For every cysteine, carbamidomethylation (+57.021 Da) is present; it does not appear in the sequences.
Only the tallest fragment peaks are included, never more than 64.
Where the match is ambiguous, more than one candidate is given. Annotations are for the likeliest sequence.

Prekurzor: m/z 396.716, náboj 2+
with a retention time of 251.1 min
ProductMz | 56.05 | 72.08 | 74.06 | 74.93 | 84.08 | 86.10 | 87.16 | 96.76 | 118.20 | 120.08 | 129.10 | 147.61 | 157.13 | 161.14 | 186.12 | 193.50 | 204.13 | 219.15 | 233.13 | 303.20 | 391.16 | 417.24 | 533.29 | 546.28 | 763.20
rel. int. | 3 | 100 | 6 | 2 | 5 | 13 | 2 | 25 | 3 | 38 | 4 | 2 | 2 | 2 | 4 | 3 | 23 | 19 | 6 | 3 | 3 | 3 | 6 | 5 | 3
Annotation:
m/z 72.08: imm V
m/z 84.08: imm K-NH3
m/z 120.08: imm F
m/z 129.10: y1-H2O
m/z 186.12: y2-H2O
m/z 204.13: y2
m/z 219.15: a2
m/z 303.20: y3
m/z 391.16: internal FEN
m/z 417.24: y4
m/z 546.28: y5
Best match: VFENVGK
Assignment confidence: 0.98
Next best: none
Modifications: none | Molecular formula: C36H57N9O11 | Theoretical neutral mass: 791.4178 Da | Bonds covered: 4 of 6 | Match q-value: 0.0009 | Measured neutral mass: 791.417 Da | Residues whose order the peaks leave open: V1-F2, G6-K7

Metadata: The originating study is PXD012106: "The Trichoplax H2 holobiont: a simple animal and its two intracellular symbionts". Sample organism: Trichoplax sp. H2. Conditions of this sample: material: whole animals. The sample was digested using trypsin. Precursors were fragmented using HCD; instrument: Q Exactive.